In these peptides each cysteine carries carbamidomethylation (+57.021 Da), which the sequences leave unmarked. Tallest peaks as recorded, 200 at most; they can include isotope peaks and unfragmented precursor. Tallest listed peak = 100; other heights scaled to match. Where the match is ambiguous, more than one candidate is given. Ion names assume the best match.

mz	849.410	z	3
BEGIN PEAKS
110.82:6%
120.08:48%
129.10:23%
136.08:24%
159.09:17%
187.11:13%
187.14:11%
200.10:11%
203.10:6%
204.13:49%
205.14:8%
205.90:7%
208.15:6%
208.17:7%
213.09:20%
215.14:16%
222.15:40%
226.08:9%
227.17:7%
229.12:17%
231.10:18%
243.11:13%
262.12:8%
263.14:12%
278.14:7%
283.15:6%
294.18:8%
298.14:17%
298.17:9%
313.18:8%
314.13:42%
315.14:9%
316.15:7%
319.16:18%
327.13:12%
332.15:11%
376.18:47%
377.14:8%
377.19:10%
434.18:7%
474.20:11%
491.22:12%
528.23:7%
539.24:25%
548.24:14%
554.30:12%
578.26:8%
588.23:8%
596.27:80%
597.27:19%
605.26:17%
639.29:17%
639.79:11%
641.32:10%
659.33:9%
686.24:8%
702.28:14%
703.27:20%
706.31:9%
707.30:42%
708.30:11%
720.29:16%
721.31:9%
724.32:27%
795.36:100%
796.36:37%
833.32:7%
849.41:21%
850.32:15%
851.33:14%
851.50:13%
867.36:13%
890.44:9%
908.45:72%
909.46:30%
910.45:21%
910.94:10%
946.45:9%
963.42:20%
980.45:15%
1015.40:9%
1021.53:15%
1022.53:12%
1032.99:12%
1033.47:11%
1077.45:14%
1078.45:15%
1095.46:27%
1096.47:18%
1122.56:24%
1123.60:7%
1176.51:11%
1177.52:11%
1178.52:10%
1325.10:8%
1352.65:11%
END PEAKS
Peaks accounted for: 204.13 y(2), 319.16 y(3), 376.18 y(4), 539.24 y(5), 596.27 y(6), 724.32 y(7), 795.36 y(8), 908.45 y(9), 1021.53 y(10), 1122.56 y(11), 1352.65 y(13), 243.11 b(2), 491.22 b(4), 605.26 b(5), 720.29 b(6), 867.36 b(7), 980.45 b(8), 1095.46 b(9), 129.10 y(1)-H2O, 187.11 y(2)-NH3, 578.26 y(6)-H2O, 706.31 y(7)-H2O, 707.30 y(7)-NH3, 890.44 y(9)-H2O, 226.08 b(2)-NH3, 327.13 b(3)-NH3, 474.20 b(4)-NH3, 588.23 b(5)-NH3, 702.28 b(6)-H2O, 703.27 b(6)-NH3, 963.42 b(8)-NH3, 1077.45 b(9)-H2O, 1078.45 b(9)-NH3, 1176.51 b(10)-H2O, 1177.52 b(10)-NH3, 187.14 int. TL-CO, 200.10 int. AQ, 203.10 int. TE-CO, 213.09 int. TE-H2O, 215.14 int. TL, 227.17 int. LI, 229.12 int. ID, 231.10 int. TE, 262.12 int. FN, 313.18 int. IAQ, 314.13 int. TET-H2O, 332.15 int. TET, 377.14 int. FND, 120.08 immonium F, 136.08 immonium Y, 205.14 y(2)+i, 315.14 int. TET-H2O+i, 377.19 y(4)+i, 597.27 y(6)+i, 708.30 y(7)-NH3+i, 796.36 y(8)+i, 909.46 y(9)+i, 1022.53 y(10)+i, 1096.47 b(9)+i, 1178.52 b(10)-NH3+i
Possible peptides: {"QNTFNDFIDVTETLIAQGYGDGK": "very high"}
Mods: none
Calculated monoisotopic mass: 2545.1973 Da
Intensity explained: 75%
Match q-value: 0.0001

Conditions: Cleaved with trypsin. Fragmentation was carried out by HCD, with Q Exactive as the instrument.